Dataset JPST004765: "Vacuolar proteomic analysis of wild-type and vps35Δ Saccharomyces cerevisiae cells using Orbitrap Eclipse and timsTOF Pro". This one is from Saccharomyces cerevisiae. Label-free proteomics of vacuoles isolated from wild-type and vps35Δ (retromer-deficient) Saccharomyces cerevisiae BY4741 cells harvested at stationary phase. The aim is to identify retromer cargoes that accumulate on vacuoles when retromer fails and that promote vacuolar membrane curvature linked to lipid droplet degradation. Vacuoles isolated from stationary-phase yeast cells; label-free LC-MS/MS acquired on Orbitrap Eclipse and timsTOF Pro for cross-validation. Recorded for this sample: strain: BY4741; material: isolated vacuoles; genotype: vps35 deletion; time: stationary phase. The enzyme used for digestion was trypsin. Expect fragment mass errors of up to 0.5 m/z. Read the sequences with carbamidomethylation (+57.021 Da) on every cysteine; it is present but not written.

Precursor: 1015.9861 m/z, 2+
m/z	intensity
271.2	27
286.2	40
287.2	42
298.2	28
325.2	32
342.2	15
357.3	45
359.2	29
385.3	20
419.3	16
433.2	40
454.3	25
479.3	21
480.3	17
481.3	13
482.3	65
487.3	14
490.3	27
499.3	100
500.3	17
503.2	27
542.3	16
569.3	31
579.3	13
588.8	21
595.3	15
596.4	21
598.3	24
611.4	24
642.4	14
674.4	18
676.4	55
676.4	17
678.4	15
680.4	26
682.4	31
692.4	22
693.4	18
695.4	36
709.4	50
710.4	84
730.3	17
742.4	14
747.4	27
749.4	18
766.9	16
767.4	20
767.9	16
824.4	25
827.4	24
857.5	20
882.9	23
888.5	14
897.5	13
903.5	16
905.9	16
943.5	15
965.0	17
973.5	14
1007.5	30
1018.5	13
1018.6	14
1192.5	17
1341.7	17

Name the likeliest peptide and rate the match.
VEGVNPIFSDPEAPGYDPK [0.99]

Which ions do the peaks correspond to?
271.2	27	none
286.2	40	b3+
287.2	42	none
298.2	28	none
325.2	32	none
342.2	15	y3-NH3+
357.3	45	a4+
359.2	29	y3+
385.3	20	b4+
419.3	16	none
433.2	40	none
454.3	25	none
479.3	21	none
480.3	17	none
481.3	13	none
482.3	65	b5-NH3+
487.3	14	y9++
490.3	27	none
499.3	100	b5+
500.3	17	b5+ isotope
503.2	27	none
542.3	16	none
569.3	31	none
579.3	13	y5+ or b6-NH3+
588.8	21	none
595.3	15	none
596.4	21	b6+
598.3	24	none
611.4	24	none
642.4	14	none
674.4	18	none
676.4	55	y6+
676.4	17	none
678.4	15	none
680.4	26	none
682.4	31	none
692.4	22	b7-NH3+
693.4	18	none
695.4	36	none
709.4	50	b7+
710.4	84	none
730.3	17	y7-NH3+
742.4	14	none
747.4	27	y7+
749.4	18	none
766.9	16	y14++
767.4	20	none
767.9	16	none
824.4	25	none
827.4	24	none
857.5	20	none
882.9	23	none
888.5	14	none
897.5	13	none
903.5	16	none
905.9	16	none
943.5	15	b9+
965.0	17	none
973.5	14	y9+
1007.5	30	none
1018.5	13	none
1018.6	14	none
1192.5	17	none
1341.7	17	none

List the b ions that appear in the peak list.
b3, b4, b5, b6, b7 and b9.